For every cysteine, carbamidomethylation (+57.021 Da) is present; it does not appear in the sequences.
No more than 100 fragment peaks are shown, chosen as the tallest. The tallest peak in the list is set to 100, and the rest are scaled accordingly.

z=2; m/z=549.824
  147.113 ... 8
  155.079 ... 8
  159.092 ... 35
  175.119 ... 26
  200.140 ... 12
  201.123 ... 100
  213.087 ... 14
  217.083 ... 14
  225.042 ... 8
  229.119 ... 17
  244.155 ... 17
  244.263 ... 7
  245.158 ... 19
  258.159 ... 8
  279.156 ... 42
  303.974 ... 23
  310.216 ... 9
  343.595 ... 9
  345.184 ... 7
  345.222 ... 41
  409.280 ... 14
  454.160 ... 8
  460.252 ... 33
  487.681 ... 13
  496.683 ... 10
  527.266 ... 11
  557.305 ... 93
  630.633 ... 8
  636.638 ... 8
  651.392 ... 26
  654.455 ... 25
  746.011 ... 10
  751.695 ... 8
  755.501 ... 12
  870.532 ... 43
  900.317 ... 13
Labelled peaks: 147.113 is y1 +K, 654.455 is y6, 755.501 is y7 +T, 870.532 is y8 +D, 229.119 is b2 +DL, 201.123 is a2, 409.280 is internal-PVLV
Best match: DLDTPVLVVK
Confidence: 0.90
Chemical formula: C50H87N11O16 | Explained intensity: 29% | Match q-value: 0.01 | Protein match: Villin-1 (vil1, F1QVU3) | Residues: 692-701 | Residues the ladder does not order: D1-L2, P5-V9

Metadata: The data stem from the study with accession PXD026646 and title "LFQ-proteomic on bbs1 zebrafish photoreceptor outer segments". The sample comes from Danio rerio. Sample conditions: material: photoreceptor outer segments (retina); genotype: bbs1 knockout; time: adult, 5 months; extract: sucrose gradient enriched outer segments. The digestion used trypsin. Instrument used: Q Exactive HF. Fragmentation used: HCD.